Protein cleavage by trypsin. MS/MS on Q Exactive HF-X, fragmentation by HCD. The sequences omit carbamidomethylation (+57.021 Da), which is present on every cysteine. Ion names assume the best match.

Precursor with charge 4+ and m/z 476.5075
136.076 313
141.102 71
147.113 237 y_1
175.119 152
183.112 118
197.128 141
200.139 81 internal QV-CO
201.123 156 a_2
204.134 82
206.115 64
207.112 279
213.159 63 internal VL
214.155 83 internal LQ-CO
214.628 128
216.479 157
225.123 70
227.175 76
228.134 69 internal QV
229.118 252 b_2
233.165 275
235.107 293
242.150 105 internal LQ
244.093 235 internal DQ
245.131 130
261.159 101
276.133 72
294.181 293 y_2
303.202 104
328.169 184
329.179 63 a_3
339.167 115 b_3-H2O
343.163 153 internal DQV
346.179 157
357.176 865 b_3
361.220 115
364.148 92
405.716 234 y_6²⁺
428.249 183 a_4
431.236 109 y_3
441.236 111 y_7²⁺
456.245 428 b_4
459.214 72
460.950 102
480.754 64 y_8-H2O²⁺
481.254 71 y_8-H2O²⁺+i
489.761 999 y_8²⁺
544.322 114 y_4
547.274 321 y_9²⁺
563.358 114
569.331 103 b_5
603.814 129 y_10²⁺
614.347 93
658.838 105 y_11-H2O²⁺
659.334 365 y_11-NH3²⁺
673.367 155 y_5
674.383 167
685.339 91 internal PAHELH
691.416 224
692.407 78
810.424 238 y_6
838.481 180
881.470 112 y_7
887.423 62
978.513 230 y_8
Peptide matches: {"LDQVLQIDPAHELHFK": "99%"}
Modified residues: none
Chemical formula: C87H135N23O25
Mass error: +0.5 ppm
Intensity explained: 62%
Backbone bonds with an ion: 14 of 15
Precursor neutral mass: 1902.001 Da